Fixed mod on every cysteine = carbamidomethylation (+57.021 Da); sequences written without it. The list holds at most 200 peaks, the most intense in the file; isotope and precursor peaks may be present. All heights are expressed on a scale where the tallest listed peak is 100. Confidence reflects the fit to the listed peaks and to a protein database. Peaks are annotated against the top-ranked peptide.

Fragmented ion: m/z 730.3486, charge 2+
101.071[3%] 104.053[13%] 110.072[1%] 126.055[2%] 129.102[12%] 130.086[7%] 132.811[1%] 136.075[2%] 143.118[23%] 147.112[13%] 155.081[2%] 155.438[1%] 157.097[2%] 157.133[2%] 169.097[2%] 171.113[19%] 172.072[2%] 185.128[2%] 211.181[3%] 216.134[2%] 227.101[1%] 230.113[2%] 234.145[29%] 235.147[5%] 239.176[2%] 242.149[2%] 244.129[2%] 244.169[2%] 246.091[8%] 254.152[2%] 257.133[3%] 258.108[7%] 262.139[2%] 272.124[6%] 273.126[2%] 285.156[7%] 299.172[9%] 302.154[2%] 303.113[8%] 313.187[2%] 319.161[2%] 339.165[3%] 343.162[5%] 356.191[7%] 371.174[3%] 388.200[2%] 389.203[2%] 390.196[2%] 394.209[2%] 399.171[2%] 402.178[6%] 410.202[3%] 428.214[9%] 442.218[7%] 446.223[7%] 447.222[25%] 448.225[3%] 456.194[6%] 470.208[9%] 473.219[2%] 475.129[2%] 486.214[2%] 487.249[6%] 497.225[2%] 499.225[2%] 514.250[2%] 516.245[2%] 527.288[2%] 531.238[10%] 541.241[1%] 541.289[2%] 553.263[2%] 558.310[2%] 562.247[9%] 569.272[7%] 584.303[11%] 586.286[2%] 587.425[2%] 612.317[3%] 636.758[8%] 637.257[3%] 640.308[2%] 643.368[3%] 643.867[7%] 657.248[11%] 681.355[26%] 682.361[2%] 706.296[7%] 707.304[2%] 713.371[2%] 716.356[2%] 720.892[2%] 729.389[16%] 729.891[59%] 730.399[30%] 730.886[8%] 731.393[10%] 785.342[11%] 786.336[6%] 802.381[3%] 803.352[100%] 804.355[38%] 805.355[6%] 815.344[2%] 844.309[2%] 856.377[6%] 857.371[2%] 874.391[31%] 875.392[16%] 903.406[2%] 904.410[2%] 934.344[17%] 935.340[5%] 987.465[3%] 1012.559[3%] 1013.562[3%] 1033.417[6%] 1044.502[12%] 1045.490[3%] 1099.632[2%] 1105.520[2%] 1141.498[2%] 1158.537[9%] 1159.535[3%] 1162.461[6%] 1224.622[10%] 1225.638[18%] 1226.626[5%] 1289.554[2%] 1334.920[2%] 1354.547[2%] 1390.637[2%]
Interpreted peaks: y1 +K at 147.112, y2 +D at 262.139, y3 +Q at 390.196, y4 +G at 447.222, y5 +N[Deamidated] at 562.247, y7 +GS at 706.296, y8 +P at 803.352, y8²⁺ at 402.178, y9 +A at 874.391, y10 +L at 987.465, y11 +G at 1044.502, y12 +N at 1158.537, y13 +M at 1289.554, b2 +AV at 171.113, b3 +M at 302.154, b5 +NG at 473.219, y1-H2O at 129.102, y1-NH3 at 130.086, y2-H2O at 244.129, y8-H2O at 785.342, y9-H2O at 856.377, y12-NH3 at 1141.498, b4-NH3 at 399.171, b5-NH3 at 456.194, b6-NH3 at 569.272, b7-NH3 at 640.308, a2 at 143.118, int PG at 155.081, int LA-CO at 157.133, int AP at 169.097, int NG at 172.072, int LA at 185.128, int GLA at 242.149, int MN at 246.091, int NGL at 285.156, int MNG at 303.113, int NGLA at 356.191, immonium Q at 101.071, immonium M at 104.053, y4 isotope at 448.225, y7 isotope at 707.304, y8 isotope at 804.355, y8 2nd isotope at 805.355, y9 isotope at 875.392, y12 isotope at 1159.535
Possible sequences:
- AVMNGLAPGSN[Deamidated]GQDK [99%]
PTMs: deamidation on N11
Molecular formula: C59H98N18O23S
Cleavages seen: 12 of 14
Protein: Sorbin and SH3 domain-containing protein 1 (SORBS1, Q9BX66)
Residues: 11-25
Neutral mass: 1458.683 Da

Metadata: The sample was taken from Homo sapiens. Sample conditions: method: Q Exactive, LC-MS/MS. Cleavage enzyme: trypsin. Fragmentation was done with HCD.